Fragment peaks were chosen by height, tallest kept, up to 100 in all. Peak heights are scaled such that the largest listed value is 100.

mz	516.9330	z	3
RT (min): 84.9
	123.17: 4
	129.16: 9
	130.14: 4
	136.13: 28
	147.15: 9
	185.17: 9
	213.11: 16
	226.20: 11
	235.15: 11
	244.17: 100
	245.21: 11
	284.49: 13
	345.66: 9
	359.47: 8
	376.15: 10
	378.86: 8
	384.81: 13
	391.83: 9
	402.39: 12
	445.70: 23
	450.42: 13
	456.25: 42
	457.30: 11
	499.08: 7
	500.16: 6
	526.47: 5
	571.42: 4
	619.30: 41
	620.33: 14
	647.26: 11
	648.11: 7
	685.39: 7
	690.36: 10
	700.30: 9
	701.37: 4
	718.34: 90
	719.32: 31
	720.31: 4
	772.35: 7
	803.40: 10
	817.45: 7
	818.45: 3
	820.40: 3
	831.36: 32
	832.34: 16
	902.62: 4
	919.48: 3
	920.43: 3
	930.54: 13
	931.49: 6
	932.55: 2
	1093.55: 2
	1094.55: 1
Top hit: GTHFGFAIVYPDPK (99%)
PTMs: none; Share of listed intensity explained: 58%; Residues whose order the peaks leave open: G1-F6, A7-V9, P11-D12
Identified fragments: 129.16: y1-H2O, 136.13: Imm-Y, 147.15: y1, 226.20: y2-H2O, 244.17: y2, 456.25: y4, 457.30: y4 isotope, 619.30: y5, 620.33: y5 isotope, 647.26: b6, 700.30: b7-H2O or y6-H2O, 718.34: y6 or b7, 831.36: b8 or y7, 902.62: y8, 930.54: b9, 931.49: b9 isotope, 1093.55: b10, 1094.55: b10 isotope

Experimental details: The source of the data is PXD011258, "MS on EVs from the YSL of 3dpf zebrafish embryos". The sample was prepared from Danio rerio. Embryos dissociated with collagenase I; exosomes isolated from supernatant by ultracentrifugation; GFP-trap enrichment; nanoLC C18 100 min gradient on Orbitrap Fusion, HCD with ion trap MS2. Sample conditions: material: extracellular vesicles. Peptides were produced with trypsin as the protease. Instrument: LTQ Orbitrap; fragmentation: HCD. Fragment m/z values are accurate only to about 0.5.